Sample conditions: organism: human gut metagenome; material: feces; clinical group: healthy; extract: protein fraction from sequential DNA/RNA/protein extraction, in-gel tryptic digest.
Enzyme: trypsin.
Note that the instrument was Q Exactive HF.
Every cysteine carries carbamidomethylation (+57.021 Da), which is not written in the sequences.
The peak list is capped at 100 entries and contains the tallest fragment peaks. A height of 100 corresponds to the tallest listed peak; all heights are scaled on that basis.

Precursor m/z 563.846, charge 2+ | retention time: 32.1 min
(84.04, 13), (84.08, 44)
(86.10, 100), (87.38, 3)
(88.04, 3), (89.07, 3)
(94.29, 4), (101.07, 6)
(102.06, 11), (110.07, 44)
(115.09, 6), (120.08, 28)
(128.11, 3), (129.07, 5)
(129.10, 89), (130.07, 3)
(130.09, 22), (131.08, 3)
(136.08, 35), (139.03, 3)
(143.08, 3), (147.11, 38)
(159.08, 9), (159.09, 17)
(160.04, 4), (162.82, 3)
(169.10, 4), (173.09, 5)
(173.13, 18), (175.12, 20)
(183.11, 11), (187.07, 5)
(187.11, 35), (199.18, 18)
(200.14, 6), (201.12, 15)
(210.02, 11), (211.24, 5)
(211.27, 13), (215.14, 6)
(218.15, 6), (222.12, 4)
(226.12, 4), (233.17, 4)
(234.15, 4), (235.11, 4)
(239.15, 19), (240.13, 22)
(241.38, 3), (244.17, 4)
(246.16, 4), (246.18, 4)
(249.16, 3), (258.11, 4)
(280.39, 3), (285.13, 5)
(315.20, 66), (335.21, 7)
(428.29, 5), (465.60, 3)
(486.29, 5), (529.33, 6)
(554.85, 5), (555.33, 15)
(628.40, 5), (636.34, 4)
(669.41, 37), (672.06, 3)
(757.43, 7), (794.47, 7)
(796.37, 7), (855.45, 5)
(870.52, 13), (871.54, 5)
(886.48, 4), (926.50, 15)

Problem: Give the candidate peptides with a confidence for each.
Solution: QKIEVTIPAK
Confidence: near certain
Also possible: -

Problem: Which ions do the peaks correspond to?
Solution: 147.11 (y1); 218.15 (y2); 315.20 (y3); 428.29 (y4); 529.33 (y5); 628.40 (y6); 757.43 (y7); 870.52 (y8); 129.10 (y1-18); 130.09 (y1-17); 200.14 (y2-18); 201.12 (y2-17); 239.15 (b2-18); 240.13 (b2-17); 794.47 (b7-18); 101.07 (a1); 554.85 (prec-18^2+); 555.33 (prec-17^2+); 84.04 (Imm-E-18); 84.08 (Imm-K-17); 86.10 (Imm-L/I); 102.06 (Imm-E)

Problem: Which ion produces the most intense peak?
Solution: m/z 86.10 is labelled Imm-L/I, which refers to the immonium ion of leucine or isoleucine.

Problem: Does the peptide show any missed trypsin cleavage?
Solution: 1 skipped, after K2.

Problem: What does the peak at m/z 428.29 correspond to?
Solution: m/z 428.29 is assigned as y4, that is, the last 4 residues (IPAK), charge 1+.